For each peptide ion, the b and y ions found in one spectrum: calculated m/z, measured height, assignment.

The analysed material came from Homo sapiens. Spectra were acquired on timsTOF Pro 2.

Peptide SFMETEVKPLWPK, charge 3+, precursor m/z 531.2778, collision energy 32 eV
```
244.166[66] "y2"
498.797[100] "y8^2"
549.321[70] "y9^2"
613.843[88] "y10^2"
640.382[73] "y5"
725.281[47] "b6"
768.477[73] "y6"
867.545[74] "y7"
996.588[37] "y8"
1097.635[46] "y9"
1226.678[23] "y10"
```

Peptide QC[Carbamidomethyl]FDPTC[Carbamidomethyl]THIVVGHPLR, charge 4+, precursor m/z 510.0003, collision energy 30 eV
```
385.256[53] "y3"
514.312[69] "y9^2"
522.315[76] "y4"
564.835[100] "y10^2"
579.336[71] "y5"
648.245[63] "b5"
678.405[39] "y6"
680.295[80] "b11^2"
695.375[59] "y12^2"
743.901[98] "y13^2"
777.473[74] "y7"
801.414[58] "y14^2"
890.557[43] "y8"
1128.664[35] "y10"
```

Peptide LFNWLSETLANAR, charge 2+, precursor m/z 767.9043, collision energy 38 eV
```
360.199[63] "y3"
375.203[64] "b3"
431.236[37] "y4"
544.320[90] "y5"
561.282[68] "b4"
645.368[51] "y6"
674.366[57] "b5"
774.410[65] "y7"
861.442[100] "y8"
890.441[41] "b7"
974.527[66] "y9"
1160.606[16] "y10"
1274.649[41] "y11"
```

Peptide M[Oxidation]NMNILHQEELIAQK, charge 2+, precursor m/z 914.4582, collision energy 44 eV
```
346.208[85] "y3"
393.126[53] "b3"
459.293[99] "y4"
507.169[91] "b4"
572.377[100] "y5"
620.253[66] "b5"
733.337[39] "b6"
830.462[65] "y7"
870.396[55] "b7"
958.520[27] "y8"
1095.579[58] "y9"
1127.497[31] "b9"
1208.663[66] "y10"
1256.540[36] "b10"
```

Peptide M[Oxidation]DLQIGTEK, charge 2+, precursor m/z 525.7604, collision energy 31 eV
```
263.070[35] "b2"
376.154[31] "b3"
377.203[36] "y3"
434.225[52] "y4"
504.212[36] "b4"
547.309[72] "y5"
617.296[10] "b5"
674.318[22] "b6"
675.367[100] "y6"
775.365[38] "b7"
788.451[50] "y7"
903.478[3] "y8"
904.408[26] "b8"
```

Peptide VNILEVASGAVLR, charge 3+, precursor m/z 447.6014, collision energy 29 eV
```
288.203[27] "y2"
301.685[30] "y6^2"
327.203[8] "b3"
440.287[42] "b4"
458.309[26] "y4"
515.330[100] "y5"
569.329[29] "b5"
602.362[67] "y6"
673.399[14] "y7"
772.468[32] "y8"
901.510[11] "y9"
```

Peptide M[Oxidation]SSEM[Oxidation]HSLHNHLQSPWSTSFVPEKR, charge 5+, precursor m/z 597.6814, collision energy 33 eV
```
529.309[74] "y4"
628.378[51] "y5"
667.349[37] "y11^2"
775.446[56] "y6"
822.276[49] "b7"
826.351[100] "b14^2"
862.478[77] "y7"
963.526[42] "y8"
1050.558[46] "y9"
```

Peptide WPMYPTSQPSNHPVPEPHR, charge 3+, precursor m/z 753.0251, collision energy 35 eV
```
484.757[77] "y8^2"
578.243[77] "b4"
633.821[78] "y11^2"
635.326[49] "y5"
713.814[73] "b12^2"
791.890[18] "y14^2"
831.447[45] "y7"
840.416[89] "y15^2"
921.948[60] "y16^2"
987.468[100] "y17^2"
1266.634[42] "y11"
```

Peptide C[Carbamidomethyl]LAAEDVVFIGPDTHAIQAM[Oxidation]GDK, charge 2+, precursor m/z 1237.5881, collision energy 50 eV
```
345.159[100] "b3"
660.266[45] "b6"
665.292[62] "y6"
759.334[69] "b7"
858.403[54] "b8"
1118.555[31] "b10"
1356.621[40] "y13"
```

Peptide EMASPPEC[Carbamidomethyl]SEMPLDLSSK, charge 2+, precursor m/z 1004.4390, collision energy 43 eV
```
261.090[80] "b2"
332.127[67] "b3"
419.159[100] "b4"
434.261[69] "y4"
516.212[40] "b5"
742.308[85] "b7"
759.425[51] "y7"
902.338[24] "b8"
1019.508[24] "y9"
1266.570[23] "y11"
```

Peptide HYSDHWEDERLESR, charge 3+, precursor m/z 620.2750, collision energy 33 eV
```
503.188[41] "b4"
678.818[77] "y10^2"
779.848[100] "y12^2"
789.421[90] "y6"
861.379[91] "y13^2"
```

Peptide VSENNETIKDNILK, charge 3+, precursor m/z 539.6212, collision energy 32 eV
```
373.281[18] "y3"
487.324[36] "y4"
537.314[24] "y9^2"
544.236[25] "b5"
565.770[39] "b10^2"
594.335[25] "y10^2"
602.351[23] "y5"
651.357[26] "y11^2"
679.333[18] "b12^2"
715.878[29] "y12^2"
730.446[22] "y6"
759.394[100] "y13^2"
843.530[19] "y7"
944.578[17] "y8"
1073.620[17] "y9"
1187.663[22] "y10"
1301.706[17] "y11"
```

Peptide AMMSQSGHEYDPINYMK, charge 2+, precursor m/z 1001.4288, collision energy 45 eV
```
555.260[56] "y4"
765.396[23] "y6"
830.328[47] "b8"
1122.434[100] "b10"
1237.461[48] "b11"
1453.642[27] "y12"
```